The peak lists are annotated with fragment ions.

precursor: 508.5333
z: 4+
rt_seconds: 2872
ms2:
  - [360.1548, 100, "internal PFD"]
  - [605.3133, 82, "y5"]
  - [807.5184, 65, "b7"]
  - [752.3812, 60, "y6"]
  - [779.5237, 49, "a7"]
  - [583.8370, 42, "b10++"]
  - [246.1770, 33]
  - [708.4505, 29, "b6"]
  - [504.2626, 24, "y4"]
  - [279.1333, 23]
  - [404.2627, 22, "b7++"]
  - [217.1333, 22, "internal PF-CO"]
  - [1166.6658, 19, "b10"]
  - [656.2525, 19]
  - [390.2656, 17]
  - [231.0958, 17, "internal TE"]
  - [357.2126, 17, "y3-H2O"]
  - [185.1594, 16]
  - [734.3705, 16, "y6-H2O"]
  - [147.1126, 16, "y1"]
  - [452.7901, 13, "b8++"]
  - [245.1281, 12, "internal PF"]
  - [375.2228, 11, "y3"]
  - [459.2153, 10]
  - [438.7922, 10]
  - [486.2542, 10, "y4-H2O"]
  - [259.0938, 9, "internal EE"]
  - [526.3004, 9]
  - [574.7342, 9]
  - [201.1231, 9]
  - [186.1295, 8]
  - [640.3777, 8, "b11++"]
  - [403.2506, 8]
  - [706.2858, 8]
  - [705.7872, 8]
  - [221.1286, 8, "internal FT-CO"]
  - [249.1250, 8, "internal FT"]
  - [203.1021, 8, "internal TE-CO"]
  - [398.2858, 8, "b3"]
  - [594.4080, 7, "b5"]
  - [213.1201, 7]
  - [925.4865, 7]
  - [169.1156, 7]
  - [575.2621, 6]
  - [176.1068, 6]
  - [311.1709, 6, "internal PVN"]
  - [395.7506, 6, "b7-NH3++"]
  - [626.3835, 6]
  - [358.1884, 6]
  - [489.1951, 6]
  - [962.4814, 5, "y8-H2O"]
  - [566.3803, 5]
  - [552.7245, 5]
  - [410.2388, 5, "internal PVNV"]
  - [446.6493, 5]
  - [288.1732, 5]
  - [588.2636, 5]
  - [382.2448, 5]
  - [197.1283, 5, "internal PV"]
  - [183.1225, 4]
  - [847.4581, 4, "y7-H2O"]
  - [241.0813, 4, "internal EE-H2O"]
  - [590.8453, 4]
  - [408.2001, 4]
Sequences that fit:
- LKRPVNVPFDIFTEEVK - 0.99
Modifications: none
Formula: C95H151N23O26
Calculated monoisotopic mass: 2030.1201 Da
Matched intensity: 72%
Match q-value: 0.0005
Protein: Potassium voltage-gated channel subfamily A member 4 (Kcna4, Q61423)
Protein positions: 242-258
Protein's organism: Mus musculus
Precursor neutral mass: 2030.104 Da

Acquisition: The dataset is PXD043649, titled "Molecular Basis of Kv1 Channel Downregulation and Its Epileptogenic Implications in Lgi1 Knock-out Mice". The biological material was derived from Mus musculus. Conditions of this sample: extract: anti-Kv1.2 immunoprecipitate (CHAPS-solubilised). Digestion: trypsin. The data come from Q Exactive.